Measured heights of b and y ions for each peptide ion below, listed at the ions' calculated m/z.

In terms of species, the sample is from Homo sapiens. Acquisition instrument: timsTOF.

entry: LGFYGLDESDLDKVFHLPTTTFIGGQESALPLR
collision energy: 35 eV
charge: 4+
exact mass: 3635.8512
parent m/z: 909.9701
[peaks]
393.229 100.0 y(7)^2+
656.409 92.9 y(6)
1175.584 89.3 b(21)^2+
1334.171 86.4 b(24)^2+
485.769 85.0 y(9)^2+
385.256 82.9 y(3)
457.259 80.7 y(8)^2+
1140.637 75.0 y(11)
651.350 71.4 b(6)
1027.553 70.7 y(10)
514.280 69.3 y(10)^2+
1426.711 65.0 b(26)^2+
1249.118 60.0 b(22)^2+
570.822 57.9 y(11)^2+
975.486 56.4 b(17)^2+
498.340 55.7 y(4)
1305.660 55.0 b(23)^2+
1362.681 47.9 b(25)^2+
913.510 45.7 y(8)
970.532 40.0 y(9)
538.266 37.1 b(5)
569.377 35.7 y(5)
785.452 30.7 y(7)
982.452 25.7 b(9)
1325.590 22.1 b(12)

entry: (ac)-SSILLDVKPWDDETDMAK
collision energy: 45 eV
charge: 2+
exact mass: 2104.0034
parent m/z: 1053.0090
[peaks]
443.250 100.0 b(4)
556.334 80.7 b(5)
671.361 75.6 b(6)
809.335 72.3 y(7)
330.166 68.9 b(3)
770.429 63.0 b(7)
1207.494 56.3 y(10)
1335.589 52.1 y(11)
694.308 48.7 y(6)
1549.684 43.7 y(13)
1181.656 31.1 b(10)
1434.657 22.7 y(12)

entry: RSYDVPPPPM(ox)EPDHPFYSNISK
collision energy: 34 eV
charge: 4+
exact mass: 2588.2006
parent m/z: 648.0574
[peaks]
522.231 100.0 b(4)
621.299 94.3 b(5)
478.248 30.3 y(8)^2+
652.817 29.6 y(11)^2+
546.777 29.4 y(9)^2+
359.680 26.0 b(6)^2+
790.856 26.0 y(13)^2+
936.435 22.6 y(16)^2+
839.383 21.7 y(14)^2+
718.352 19.7 b(6)
1092.547 15.2 y(9)
815.405 14.5 b(7)
887.909 13.8 y(15)^2+
711.367 12.9 y(6)
234.145 8.4 y(2)
955.488 8.1 y(8)
548.304 6.6 y(5)

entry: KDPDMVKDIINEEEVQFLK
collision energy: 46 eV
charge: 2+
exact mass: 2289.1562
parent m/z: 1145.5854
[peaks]
686.318 100.0 b(6)
587.249 52.1 b(5)
1361.731 47.2 y(11)
1135.563 45.8 y(9)
892.477 43.7 y(7)
1021.520 21.8 y(8)
535.324 14.8 y(4)

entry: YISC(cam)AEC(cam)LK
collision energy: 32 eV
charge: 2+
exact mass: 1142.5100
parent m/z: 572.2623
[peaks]
867.370 100.0 y(7)
420.228 25.7 y(3)
620.307 23.1 y(5)
780.338 8.9 y(6)
277.155 8.8 b(2)
980.454 8.2 y(8)
549.270 6.9 y(4)
260.197 6.4 y(2)
364.187 5.7 b(3)
724.297 4.3 b(6)
997.412 4.1 b(8)
595.254 1.9 b(5)